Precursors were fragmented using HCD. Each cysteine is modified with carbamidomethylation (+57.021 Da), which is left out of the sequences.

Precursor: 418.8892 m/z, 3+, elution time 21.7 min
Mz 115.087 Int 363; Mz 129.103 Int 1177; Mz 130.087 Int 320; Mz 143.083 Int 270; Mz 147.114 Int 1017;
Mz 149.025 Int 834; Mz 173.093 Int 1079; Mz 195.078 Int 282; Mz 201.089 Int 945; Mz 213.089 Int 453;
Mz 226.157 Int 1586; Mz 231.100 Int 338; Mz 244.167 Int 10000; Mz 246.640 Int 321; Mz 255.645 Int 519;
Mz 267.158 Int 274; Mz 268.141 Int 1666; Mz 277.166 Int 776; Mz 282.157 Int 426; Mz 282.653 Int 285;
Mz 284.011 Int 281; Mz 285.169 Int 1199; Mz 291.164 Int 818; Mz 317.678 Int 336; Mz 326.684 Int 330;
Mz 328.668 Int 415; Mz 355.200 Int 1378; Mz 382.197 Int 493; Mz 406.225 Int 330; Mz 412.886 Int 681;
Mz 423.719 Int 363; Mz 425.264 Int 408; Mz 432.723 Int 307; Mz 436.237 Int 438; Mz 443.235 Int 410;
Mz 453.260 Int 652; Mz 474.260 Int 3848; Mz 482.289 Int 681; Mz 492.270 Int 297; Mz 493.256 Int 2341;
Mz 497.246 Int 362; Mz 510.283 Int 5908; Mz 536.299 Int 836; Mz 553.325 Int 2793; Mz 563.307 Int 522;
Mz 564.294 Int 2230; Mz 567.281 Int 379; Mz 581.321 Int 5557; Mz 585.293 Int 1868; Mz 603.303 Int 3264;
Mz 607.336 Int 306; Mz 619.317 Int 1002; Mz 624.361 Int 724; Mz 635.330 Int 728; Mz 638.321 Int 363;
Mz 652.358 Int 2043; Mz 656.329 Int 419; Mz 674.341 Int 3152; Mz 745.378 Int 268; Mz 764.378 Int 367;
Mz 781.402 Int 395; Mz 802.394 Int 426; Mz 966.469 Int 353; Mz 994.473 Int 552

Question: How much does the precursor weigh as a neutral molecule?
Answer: (m/z − 1.00728) × 3 = 1253.646 Da.

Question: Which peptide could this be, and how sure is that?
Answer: QRPAGAAETEPK (0.99)

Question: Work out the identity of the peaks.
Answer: 115.09 [int. AA-CO] | 129.10 [y1-H2O+] | 130.09 [y1-NH3+] | 143.08 [int. AA] | 147.11 [y1+] | 173.09 [int. AE-CO] | 201.09 [int. AE] | 213.09 [int. ET-H2O] | 226.16 [y2-H2O+] | 231.10 [int. ET] | 244.17 [y2+] | 246.64 [b5-H2O++] | 255.65 [b5++] | 267.16 [b2-H2O+] | 268.14 [b2-NH3+] | 282.16 [b6-H2O++] | 282.65 [b6-NH3++] | 285.17 [b2+] | 291.16 [b6++] | 317.68 [b7-H2O++] | 326.68 [b7++] | 328.67 [y6-H2O++] | 355.20 [y3-H2O+] | 382.20 [b8-H2O++] | 412.89 [prec-H2O+++] | 425.26 [a4+] | 432.72 [b9-H2O++] | 436.24 [b4-NH3+] | 453.26 [b4+] | 474.26 [y4+] | 482.29 [a5+] | 492.27 [b5-H2O+] | 493.26 [b5-NH3+] | 497.25 [b10-H2O++] | 510.28 [b5+] | 553.33 [a6+] | 563.31 [b6-H2O+] | 564.29 [b6-NH3+] | 581.32 [b6+] | 585.29 [y5-H2O+] | 603.30 [y5+] | 624.36 [a7+] | 635.33 [b7-NH3+] | 652.36 [b7+] | 656.33 [y6-H2O+] | 674.34 [y6+] | 745.38 [y7+] | 764.38 [b8-NH3+] | 781.40 [b8+] | 802.39 [y8+] | 994.47 [b10-NH3+]